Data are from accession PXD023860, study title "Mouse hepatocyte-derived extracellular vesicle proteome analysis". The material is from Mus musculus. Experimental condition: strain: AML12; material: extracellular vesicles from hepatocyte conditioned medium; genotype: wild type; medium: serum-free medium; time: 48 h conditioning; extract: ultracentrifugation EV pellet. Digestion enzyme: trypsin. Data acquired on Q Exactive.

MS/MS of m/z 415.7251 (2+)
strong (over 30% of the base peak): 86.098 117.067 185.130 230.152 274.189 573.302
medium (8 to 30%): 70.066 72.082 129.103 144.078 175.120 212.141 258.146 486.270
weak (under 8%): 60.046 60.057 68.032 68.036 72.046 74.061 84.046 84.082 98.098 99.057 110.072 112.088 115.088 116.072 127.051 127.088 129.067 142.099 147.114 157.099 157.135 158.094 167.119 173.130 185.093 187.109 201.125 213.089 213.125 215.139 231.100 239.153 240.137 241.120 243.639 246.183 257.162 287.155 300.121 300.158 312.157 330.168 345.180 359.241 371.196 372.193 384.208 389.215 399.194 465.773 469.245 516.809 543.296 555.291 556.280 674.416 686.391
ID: [+57.0215]-SISPDVR
Confidence: highly likely
PTMs: carbamidomethylation on the N-terminus
Molecular formula: C34H59N11O13
Calculated mass: 829.4294 Da
Mass error: +7.5 ppm
Matched intensity: 74%
Protein match: Fibronectin (Fn1, P11276)
Residues: 1950-1956
Precursor neutral mass: 829.436 Da
Order taken from the database: none
Fragment matches: imm S = 60.046, imm P = 70.066, imm V = 72.082, imm L/I = 86.098, imm R-NH3 = 112.088, a1 = 117.067, int. SP-CO = 157.099, y1-NH3 = 158.094, int. IS-CO = 173.130, y1 = 175.120, int. SP = 185.093, int. IS = 201.125, int. PD = 213.089, a2 = 230.152, b2-H2O = 240.137, y4²⁺ = 243.639, y2-NH3 = 257.162, b2 = 258.146, y2 = 274.189, y5²⁺ = 287.155, int. SPD = 300.121, int. PDV = 312.157, b3 = 345.180, y3-NH3 = 372.193, y3 = 389.215, y4-NH3 = 469.245, y4 = 486.270, y5-H2O = 555.291, y5-NH3 = 556.280, y5 = 573.302, y6 = 686.391